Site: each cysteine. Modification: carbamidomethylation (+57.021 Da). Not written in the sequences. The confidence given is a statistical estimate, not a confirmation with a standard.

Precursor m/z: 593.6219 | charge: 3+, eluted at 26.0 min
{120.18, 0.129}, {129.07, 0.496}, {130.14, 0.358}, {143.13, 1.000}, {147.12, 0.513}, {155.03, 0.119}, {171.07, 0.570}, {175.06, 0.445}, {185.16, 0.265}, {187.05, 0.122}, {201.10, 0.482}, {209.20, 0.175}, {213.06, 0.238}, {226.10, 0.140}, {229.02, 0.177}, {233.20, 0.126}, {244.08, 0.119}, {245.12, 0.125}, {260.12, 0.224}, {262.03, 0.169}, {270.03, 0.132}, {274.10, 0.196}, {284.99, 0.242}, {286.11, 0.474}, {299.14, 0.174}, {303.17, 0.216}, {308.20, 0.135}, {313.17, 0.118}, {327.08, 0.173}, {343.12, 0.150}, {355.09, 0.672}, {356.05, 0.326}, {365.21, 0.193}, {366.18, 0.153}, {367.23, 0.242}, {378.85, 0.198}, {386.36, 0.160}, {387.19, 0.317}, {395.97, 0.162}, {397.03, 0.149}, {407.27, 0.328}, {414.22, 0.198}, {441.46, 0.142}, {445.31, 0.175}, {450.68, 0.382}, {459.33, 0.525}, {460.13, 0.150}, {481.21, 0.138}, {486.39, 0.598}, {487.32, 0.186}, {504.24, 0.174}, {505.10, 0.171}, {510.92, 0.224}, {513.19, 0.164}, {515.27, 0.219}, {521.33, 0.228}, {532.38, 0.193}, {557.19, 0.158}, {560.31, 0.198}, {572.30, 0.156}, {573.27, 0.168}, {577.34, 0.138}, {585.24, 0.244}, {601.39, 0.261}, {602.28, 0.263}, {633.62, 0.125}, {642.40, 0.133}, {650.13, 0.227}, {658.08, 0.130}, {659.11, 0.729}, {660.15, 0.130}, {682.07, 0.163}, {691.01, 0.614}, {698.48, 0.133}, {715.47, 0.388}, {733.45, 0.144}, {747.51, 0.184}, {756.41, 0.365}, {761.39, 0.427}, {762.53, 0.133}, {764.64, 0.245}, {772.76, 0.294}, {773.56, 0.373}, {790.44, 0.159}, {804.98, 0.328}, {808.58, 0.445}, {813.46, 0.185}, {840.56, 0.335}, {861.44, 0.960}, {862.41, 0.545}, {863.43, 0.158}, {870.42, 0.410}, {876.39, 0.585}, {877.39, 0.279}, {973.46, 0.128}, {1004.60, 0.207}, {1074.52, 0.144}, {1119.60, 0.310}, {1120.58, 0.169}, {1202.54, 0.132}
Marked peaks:
| m/z | ion |
|---|---|
| 143.13 | a2 |
| 691.01 | y11++ |
| 486.39 | y4 |
| 876.39 | y7 |
| 171.07 | b2 |
| 286.11 | b3 |
| 175.06 | y1 |
| 761.39 | y6 |
| 840.56 | y14++ |
| 804.98 | y13++ |
| 387.19 | y3 |
| 1119.60 | y9 |
| 877.39 | y7 iso1 |
| 601.39 | y5 |
| 1004.60 | y8 |
| 560.31 | y9++ |
| 274.10 | y2 |
| 487.32 | y4 iso1 |
| 747.51 | y12++ |
| 1120.58 | y9 iso1 |
| 513.19 | b5 |
| 762.53 | y6 iso1 |
Likeliest peptide: VADINM[+15.9949]DKDCDVLVR, probability 0.99
Modifications: oxidation on M6; Calculated monoisotopic mass: 1777.8339 Da; Precursor mass error: +5.6 ppm; Explained intensity: 30%; Bond coverage: 14 of 14; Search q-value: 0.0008; Stretches of unproven order: none

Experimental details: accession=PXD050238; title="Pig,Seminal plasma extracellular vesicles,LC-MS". Species sampled: Sus scrofa domesticus. The proteins were cleaved with trypsin. The peptide ions were fragmented by HCD; the mass spectrometer was Orbitrap Fusion. Fragment m/z values are accurate only to about 0.5.